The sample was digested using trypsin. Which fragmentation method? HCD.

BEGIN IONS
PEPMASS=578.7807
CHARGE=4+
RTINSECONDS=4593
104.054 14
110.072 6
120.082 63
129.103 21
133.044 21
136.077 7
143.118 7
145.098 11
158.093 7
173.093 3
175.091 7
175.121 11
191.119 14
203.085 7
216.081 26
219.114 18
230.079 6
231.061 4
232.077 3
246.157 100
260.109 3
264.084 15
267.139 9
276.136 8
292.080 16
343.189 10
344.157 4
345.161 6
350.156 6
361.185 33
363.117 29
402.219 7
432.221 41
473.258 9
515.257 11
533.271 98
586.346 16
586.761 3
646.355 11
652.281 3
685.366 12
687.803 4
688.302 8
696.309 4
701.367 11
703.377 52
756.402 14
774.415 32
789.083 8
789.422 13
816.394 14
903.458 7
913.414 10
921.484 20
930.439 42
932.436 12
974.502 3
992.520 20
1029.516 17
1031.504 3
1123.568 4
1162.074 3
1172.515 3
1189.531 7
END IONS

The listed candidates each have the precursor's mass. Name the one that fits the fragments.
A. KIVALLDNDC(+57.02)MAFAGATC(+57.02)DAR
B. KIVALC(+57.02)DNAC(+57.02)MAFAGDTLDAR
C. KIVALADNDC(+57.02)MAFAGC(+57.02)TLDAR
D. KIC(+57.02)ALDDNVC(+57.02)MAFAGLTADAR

KIC(+57.02)ALDDNVC(+57.02)MAFAGLTADAR, candidate D.

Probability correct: 99%
What each peak is: y1 (175.121), y2 (246.157), y3 (361.185), y4 (432.221), y5 (533.271), y5 2+ (267.139), y6 (646.355), y7 (703.377), y8 (774.415), y9 (921.484), y10 (992.520), y11 (1123.568), b3 (402.219), b4 (473.258), b5 (586.346), b6 (701.367), b7 (816.394), b8 (930.439), b9 (1029.516), b9 2+ (515.257), b10 (1189.531), b12 2+ (696.309), y1-NH3 (158.093), y3-NH3 (344.157), y7-H2O (685.366), y7-H2O 2+ (343.189), y8-H2O (756.402), y10-H2O (974.502), b8-NH3 (913.414), b10-NH3 (1172.515), b10-NH3 2+ (586.761), b11-NH3 2+ (652.281), b12-NH3 2+ (687.803), b17-NH3 2+ (932.436), internal-TA-CO (145.098), internal-TA (173.093), internal-MA-CO (175.091), internal-AF-CO (191.119), internal-MA (203.085), internal-AF (219.114), internal-DN (230.079), internal-DD (231.061), internal-C(+57.02)A (232.077), internal-VC(+57.02) (260.109), internal-C(+57.02)M-CO (264.084), internal-FAG (276.136), internal-C(+57.02)M (292.080), internal-IC(+57.02)A (345.161), internal-MAF (350.156), internal-C(+57.02)MA (363.117), imm(M) (104.054), imm(F) (120.082), imm(C(cam)) (133.044)